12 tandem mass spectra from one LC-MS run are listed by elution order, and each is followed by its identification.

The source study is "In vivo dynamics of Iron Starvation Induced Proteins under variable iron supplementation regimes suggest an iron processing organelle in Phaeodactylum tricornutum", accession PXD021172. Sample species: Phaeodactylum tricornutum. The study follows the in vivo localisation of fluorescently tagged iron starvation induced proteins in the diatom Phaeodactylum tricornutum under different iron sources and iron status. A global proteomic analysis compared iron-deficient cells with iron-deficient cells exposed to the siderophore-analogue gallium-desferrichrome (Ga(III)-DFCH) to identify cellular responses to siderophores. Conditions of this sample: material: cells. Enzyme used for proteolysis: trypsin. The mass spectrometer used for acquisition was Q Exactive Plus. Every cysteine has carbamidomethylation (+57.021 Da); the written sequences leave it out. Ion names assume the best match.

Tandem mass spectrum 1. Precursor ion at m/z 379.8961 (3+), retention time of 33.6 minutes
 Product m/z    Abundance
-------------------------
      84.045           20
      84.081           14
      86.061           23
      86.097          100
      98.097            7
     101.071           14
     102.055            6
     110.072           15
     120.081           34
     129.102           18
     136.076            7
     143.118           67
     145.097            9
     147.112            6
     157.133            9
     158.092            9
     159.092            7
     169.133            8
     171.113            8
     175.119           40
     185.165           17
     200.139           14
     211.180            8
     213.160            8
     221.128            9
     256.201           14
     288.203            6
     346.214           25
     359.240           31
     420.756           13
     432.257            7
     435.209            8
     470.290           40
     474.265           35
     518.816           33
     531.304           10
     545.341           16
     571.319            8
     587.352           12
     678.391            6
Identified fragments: y1 +R 175.119 | y2 +L 288.203 | y3 +A 359.240 | y4 +D 474.265 | y5 +P 571.319 | y7 2+ +RL 420.756 | y8 2+ +V 470.290 | y9 2+ +P 518.816 | y9 3+ 346.214 | y1-NH3 158.092 | a2 171.113 | internal PVRLPD 678.391 | imm(L/I) 86.097
Suggested sequence: TPVRLPDALR
Estimated confidence: confident
Not ruled out: nothing close
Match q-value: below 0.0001
Taxon: Phaeodactylum tricornutum

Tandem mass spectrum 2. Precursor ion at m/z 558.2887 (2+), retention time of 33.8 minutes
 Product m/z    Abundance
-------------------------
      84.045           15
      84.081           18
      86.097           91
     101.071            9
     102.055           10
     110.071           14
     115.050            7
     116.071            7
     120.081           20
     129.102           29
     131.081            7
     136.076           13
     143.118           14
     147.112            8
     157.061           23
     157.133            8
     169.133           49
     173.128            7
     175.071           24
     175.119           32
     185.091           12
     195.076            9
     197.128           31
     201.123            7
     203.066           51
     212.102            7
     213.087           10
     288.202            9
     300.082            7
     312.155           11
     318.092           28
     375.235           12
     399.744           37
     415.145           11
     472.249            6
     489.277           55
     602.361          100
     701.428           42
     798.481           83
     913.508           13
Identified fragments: y1 +R 175.119 | y2 +I 288.202 | y3 +S 375.235 | y4 +N 489.277 | y5 +I 602.361 | y6 +V 701.428 | y7 +P 798.481 | y7 2+ 399.744 | y8 +D 913.508 | b2 +SD 203.066 | b3 +D 318.092 | b4 +P 415.145 | y4-NH3 472.249 | b3-H2O 300.082 | a2 175.071 | internal PV-CO 169.133 | internal SI-CO 173.128 | internal DP-CO 185.091 | internal PV 197.128 | internal SI 201.123 | internal DP 213.087 | internal DPV 312.155 | imm(L/I) 86.097
Suggested sequence: SDDPVINSIR
Estimated confidence: confident
Not ruled out: nothing close
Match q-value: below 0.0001
Taxon: Phaeodactylum tricornutum

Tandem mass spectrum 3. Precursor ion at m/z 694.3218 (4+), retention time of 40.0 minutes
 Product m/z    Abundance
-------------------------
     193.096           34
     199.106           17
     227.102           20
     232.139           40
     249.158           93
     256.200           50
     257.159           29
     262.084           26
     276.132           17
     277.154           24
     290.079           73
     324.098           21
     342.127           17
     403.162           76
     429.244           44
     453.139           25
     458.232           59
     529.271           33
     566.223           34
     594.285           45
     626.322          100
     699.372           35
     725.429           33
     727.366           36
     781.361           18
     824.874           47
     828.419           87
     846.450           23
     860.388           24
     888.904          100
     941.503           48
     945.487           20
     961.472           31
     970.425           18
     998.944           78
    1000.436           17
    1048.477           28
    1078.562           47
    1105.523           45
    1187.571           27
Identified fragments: y2 +GR 232.139 | y4 +PE 458.232 | y5 +A 529.271 | y6 +P 626.322 | y7 +T 727.366 | y8 +T 828.419 | y9 +I 941.503 | y10 +H 1078.562 | y14 2+ 781.361 | y15 2+ +S 824.874 | y16 2+ +A 860.388 | y17 2+ +G 888.904 | y18 2+ +Y 970.425 | y19 2+ +G 998.944 | y20 2+ +V 1048.477 | b2 +IY 277.154 | b4 +CE 566.223 | a2 249.158 | internal TP 199.106 | internal PE 227.102 | internal CE-CO 262.084 | internal CE 290.079 | internal YC 324.098 | internal CEL 403.162 | internal YCE 453.139
Suggested sequence: IYCELVGYGASCDAHHITTPAPEGR
Estimated confidence: confident
Not ruled out: nothing close
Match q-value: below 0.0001
Taxon: Phaeodactylum tricornutum

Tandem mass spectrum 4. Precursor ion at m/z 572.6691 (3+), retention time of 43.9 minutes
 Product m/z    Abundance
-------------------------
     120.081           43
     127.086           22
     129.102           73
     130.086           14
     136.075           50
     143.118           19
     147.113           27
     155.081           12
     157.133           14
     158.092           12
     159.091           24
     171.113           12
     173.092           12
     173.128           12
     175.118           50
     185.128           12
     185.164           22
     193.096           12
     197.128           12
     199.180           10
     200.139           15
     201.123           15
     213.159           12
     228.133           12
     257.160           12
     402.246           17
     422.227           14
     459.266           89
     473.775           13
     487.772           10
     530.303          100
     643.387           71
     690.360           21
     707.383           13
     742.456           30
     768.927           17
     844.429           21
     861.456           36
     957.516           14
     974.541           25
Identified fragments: y1 +R 175.118 | y4 +AGV 402.246 | y5 +G 459.266 | y6 +A 530.303 | y7 +L 643.387 | y8 +V 742.456 | b6 707.383 | b8 +PG 861.456 | b9 +I 974.541 | b9 2+ 487.772 | y1-NH3 158.092 | y2-NH3 257.160 | b6-NH3 690.360 | b8-NH3 844.429 | b8-H2O 2+ 422.227 | b9-NH3 957.516 | internal PG-CO 127.086 | internal GI-CO 143.118 | internal PG 155.081 | internal LA-CO 157.133 | internal GI 171.113 | internal LA 185.128 | internal IV-CO 185.164 | internal IV 213.159 | internal AGV 228.133
Suggested sequence: QLLHNTPGIVLAGAGVR
Estimated confidence: confident
Not ruled out: nothing close
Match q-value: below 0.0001
Taxon: Phaeodactylum tricornutum

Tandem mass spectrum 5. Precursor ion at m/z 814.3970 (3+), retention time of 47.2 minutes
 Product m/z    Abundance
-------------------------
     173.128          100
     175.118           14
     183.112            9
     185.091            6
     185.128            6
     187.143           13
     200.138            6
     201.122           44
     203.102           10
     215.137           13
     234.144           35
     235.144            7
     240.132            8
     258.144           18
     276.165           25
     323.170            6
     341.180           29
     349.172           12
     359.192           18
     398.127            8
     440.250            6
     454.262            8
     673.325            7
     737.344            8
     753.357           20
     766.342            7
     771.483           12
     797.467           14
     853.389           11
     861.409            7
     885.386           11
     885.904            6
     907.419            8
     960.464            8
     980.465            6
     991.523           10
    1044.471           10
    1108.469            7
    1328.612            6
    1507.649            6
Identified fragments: y2 +SK 234.144 | y3 +D 349.172 | y7 737.344 | y10 +HSM[+15.9949] 1108.469 | y14 1507.649 | y16 2+ +YV 885.386 | b2 +TV 201.122 | b4 +TG 359.192 | y5-H2O 2+ 258.144 | y9-CH4SO 907.419 | y10-CH4SO 1044.471 | y13-CH4SO 1328.612 | y16-CH4SO 2+ 853.389 | b2-H2O 183.112 | b4-H2O 341.180 | b5-H2O 440.250 | a2 173.128 | internal AL 185.128 | internal TL-CO 187.143 | internal TL 215.137
Suggested sequence: TVTGVTLYVDNGLHSM[+15.9949]GM[+15.9949]ALDSK
Estimated confidence: fairly confident
Not ruled out: nothing close
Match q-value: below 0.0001
Taxon: Phaeodactylum tricornutum

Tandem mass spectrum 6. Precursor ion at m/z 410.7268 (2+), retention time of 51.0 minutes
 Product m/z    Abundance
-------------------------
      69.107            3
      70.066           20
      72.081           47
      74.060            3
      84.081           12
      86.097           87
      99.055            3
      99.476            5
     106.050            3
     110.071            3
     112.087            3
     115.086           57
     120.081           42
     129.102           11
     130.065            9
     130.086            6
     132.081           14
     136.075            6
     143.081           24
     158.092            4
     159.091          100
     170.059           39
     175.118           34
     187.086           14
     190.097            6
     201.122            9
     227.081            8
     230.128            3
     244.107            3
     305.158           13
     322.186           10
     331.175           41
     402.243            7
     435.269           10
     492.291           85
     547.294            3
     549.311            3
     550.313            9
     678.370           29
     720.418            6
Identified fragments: y1 +R 175.118 | y2 +F 322.186 | y3 +L 435.269 | y4 +G 492.291 | y5 +W 678.370 | b2 +AA 143.081 | y1-NH3 158.092 | y2-NH3 305.158 | y5-NH3 2+ 331.175 | a2 115.086 | internal WG 244.107 | imm(L/I) 86.097 | imm(R-NH3) 112.087 | imm(F) 120.081 | imm(W) 159.091
Suggested sequence: AAWGLFR
Estimated confidence: confident
Not ruled out: nothing close
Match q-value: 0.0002
Taxon: Phaeodactylum tricornutum

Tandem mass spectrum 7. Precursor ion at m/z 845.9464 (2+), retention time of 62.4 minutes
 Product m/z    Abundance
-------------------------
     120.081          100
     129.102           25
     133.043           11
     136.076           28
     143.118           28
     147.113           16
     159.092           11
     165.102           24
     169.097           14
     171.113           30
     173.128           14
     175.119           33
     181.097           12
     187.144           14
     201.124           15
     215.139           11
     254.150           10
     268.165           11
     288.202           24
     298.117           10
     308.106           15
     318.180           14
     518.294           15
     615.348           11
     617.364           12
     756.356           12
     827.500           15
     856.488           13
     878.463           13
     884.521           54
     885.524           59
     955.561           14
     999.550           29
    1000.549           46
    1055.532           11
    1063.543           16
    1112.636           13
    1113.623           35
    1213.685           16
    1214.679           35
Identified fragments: y1 +R 175.119 | y2 +I 288.202 | y4 +TE 518.294 | y5 +V 617.364 | y7 +PI 827.500 | y8 +G 884.521 | y9 +D 999.550 | y10 +L 1112.636 | y11 +T 1213.685 | b2 +AV 171.113 | b3 +F 318.180 | a2 143.118 | internal VT-CO 173.128 | internal TL-CO 187.144 | internal VT 201.124 | internal TL 215.139 | internal GPI 268.165 | internal FC 308.106 | imm(F) 120.081 | imm(C(cam)) 133.043 | y8 M+1 885.524
Suggested sequence: AVFCTLDGPIVTEIR
Estimated confidence: confident
Not ruled out: nothing close
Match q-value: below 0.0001
Taxon: Phaeodactylum tricornutum

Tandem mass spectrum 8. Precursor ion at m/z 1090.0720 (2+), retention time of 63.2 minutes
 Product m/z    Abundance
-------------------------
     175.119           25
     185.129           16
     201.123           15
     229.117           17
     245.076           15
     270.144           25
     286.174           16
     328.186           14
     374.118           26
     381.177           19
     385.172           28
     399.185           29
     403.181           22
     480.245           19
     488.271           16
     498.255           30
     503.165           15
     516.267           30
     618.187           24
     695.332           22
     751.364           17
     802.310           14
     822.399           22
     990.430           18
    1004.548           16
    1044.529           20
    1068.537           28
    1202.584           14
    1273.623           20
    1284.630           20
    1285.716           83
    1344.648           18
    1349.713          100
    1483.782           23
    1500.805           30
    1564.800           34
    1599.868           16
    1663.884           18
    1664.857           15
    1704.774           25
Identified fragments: y7 751.364 | y8 +A 822.399 | y10 +FV 1068.537 | y13 +PAI 1349.713 | y15 +SQ 1564.800 | y16 +V 1663.884 | b2 +LD 229.117 | b5 +STV 516.267 | y13-CH4SO 1285.716 | y15-CH4SO 1500.805 | y16-CH4SO 1599.868 | b4-H2O 399.185 | b5-H2O 498.255 | a2 201.123 | a5 488.271 | internal VVS 286.174 | internal DSTV 403.181
Suggested sequence: LDSTVVSQPAIFVASM[+15.9949]AAVEK
Estimated confidence: fairly confident
Not ruled out: nothing close
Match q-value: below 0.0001

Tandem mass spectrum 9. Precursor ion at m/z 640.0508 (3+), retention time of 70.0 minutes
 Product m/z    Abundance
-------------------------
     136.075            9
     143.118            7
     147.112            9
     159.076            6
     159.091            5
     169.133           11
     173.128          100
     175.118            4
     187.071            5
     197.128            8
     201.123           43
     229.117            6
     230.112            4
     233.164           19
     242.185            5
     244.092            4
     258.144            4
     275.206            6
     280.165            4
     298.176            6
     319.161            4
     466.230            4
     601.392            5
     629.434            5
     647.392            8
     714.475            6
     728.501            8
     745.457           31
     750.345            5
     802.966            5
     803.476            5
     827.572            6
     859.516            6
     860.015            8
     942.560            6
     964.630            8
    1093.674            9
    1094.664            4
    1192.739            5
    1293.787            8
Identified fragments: y1 +K 147.112 | y2 +K 275.206 | y6 629.434 | y7 +V 728.501 | y8 +V 827.572 | y9 +H 964.630 | y10 +E 1093.674 | y11 +V 1192.739 | y12 +T 1293.787 | y12 2+ 647.392 | y14 2+ +PV 745.457 | y15 2+ +D 802.966 | y16 2+ +L 859.516 | b2 +TV 201.123 | a2 173.128 | internal PV-CO 169.133 | internal PV 197.128 | internal LD 229.117 | internal LK 242.185 | internal PVT-H2O 280.165 | internal PVT 298.176 | y16 2+ M+1 860.015
Suggested sequence: TVLDPVTVEHVVAGILKK
Estimated confidence: confident
Not ruled out: nothing close
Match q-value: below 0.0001
Taxon: Phaeodactylum tricornutum

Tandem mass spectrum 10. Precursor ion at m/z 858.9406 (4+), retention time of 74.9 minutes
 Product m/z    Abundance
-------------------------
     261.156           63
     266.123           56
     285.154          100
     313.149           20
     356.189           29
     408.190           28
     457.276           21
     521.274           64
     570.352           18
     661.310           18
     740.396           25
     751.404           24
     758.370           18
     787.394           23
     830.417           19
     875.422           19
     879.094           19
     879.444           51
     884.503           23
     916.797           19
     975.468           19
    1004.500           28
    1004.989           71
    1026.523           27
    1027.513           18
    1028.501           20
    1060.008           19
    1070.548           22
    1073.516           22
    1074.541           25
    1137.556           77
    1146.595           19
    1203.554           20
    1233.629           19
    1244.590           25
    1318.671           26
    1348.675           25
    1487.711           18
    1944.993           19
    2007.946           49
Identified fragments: y2 +NK 261.156 | y3 +M[+15.9949] 408.190 | y4 +L 521.274 | y7 +HLI 884.503 | y9 +FD 1146.595 | y10 +S 1233.629 | y17 2+ 1004.500 | y19 3+ +HQ 758.370 | y27 3+ 1026.523 | b3 +VAN 285.154 | b4 +A 356.189 | y4-CH4SO 457.276 | y18-NH3 2+ 1060.008 | internal QPS 313.149
Suggested sequence: VANAGSSVLFTIHQPSSEIFNSFDHLILM[+15.9949]NK
Estimated confidence: fairly confident
Not ruled out: nothing close
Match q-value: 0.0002
Taxon: Phaeodactylum tricornutum

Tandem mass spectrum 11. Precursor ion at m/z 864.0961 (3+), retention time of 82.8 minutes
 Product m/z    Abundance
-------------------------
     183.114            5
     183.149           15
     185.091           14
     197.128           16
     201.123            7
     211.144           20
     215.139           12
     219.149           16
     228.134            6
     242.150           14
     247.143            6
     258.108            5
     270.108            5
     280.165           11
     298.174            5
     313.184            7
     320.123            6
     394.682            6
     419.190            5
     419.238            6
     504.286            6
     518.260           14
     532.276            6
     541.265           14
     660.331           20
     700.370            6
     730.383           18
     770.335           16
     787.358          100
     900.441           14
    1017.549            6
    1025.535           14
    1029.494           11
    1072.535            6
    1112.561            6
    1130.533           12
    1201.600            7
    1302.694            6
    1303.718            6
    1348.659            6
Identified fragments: y5 518.260 | y8 +PGD 787.358 | y9 +L 900.441 | y10 +E 1029.494 | y11 +T 1130.533 | b2 +VF 247.143 | b4 +GD 419.190 | b5 +I 532.276 | b6 +Q 660.331 | b10 1072.535 | y8-NH3 770.335 | a2 219.149 | internal LP-CO 183.149 | internal PS 185.091 | internal LT-H2O 197.128 | internal LP 211.144 | internal LT 215.139 | internal IQ 242.150 | internal EQ 258.108 | internal PGD 270.108 | internal FGD 320.123 | internal PSVEQ 541.265
Suggested sequence: VFGDIQPSVEQFLTELPGDANGEK
Estimated confidence: fairly confident
Not ruled out: nothing close
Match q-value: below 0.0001
Taxon: Phaeodactylum tricornutum

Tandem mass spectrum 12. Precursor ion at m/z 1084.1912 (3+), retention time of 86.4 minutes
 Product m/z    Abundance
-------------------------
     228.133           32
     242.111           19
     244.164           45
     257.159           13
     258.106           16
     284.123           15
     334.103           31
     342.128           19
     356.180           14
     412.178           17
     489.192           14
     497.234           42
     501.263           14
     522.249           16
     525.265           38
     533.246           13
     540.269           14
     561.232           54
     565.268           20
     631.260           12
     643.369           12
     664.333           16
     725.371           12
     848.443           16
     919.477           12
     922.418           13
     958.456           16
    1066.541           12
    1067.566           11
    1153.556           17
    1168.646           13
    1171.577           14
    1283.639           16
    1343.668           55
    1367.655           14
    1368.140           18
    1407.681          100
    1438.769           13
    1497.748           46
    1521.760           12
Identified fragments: y5 565.268 | y6 +V 664.333 | y8 +AL 848.443 | y9 +A 919.477 | y10 +F 1066.541 | y13 +PED 1407.681 | b3 +AM[+15.9949]D 334.103 | b6 +AGV 561.232 | y5-CH4SO 501.263 | y10-NH3 2+ 525.265 | y13-CH4SO 1343.668 | b6-CH4SO 497.234 | internal AGV 228.133 | internal PED 342.128 | internal PAEN 412.178 | internal PEDF 489.192
Suggested sequence: AM[+15.9949]DAGVPAENISLSTQELPEDFAALVDM[+15.9949]GVK
Estimated confidence: fairly confident
Not ruled out: nothing close
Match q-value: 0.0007
Taxon: Phaeodactylum tricornutum